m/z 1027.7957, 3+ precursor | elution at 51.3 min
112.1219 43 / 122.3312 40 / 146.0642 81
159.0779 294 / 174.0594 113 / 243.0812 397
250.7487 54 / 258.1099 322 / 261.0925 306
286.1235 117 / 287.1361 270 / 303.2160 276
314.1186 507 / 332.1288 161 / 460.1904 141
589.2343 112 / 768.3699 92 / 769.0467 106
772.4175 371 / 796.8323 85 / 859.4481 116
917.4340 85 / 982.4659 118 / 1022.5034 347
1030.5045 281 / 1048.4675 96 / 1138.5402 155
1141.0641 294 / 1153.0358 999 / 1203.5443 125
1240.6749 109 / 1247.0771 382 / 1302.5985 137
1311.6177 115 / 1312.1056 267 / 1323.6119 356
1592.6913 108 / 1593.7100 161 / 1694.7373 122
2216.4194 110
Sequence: (+42.01)-MSAQESTPIMNGVTGPDGEDYSPWADRK
Confidence in the match: good, 90%
Modifications: acetylation on the N-terminus | Molecular formula: C130H197N35O48S2 | Calculated mass: 3080.3492 Da | Precursor mass error: +5.2 ppm | Share of listed intensity explained: 74% | Protein's organism: Homo sapiens | Neutral mass: 3080.365 Da | Order not fixed by the main ion series: P8-M10, N11-T14, G15-D17, G18-D20, P23-D26, R27-K28
Ions assigned:
- a1, 146.06
- internal SA, 159.08
- b1, 174.06
- b2-H2O, 243.08
- internal QE, 258.11
- b2, 261.09
- internal SAQ, 287.14
- y2, 303.22
- b3-H2O, 314.12
- b3, 332.13
- b4, 460.19
- b5, 589.23
- y6, 772.42
- y7, 859.45
- y18(2+), 982.47
- y8, 1022.50
- y21(2+), 1153.04
- y22(2+), 1203.54
- y23(2+), 1247.08
- y24-H2O(2+), 1302.60
- y24(2+), 1311.62
- y11, 1323.61
- y14, 1592.69

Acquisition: The sample was obtained from Homo sapiens. The digest was prepared with trypsin. Peptides were fragmented with HCD.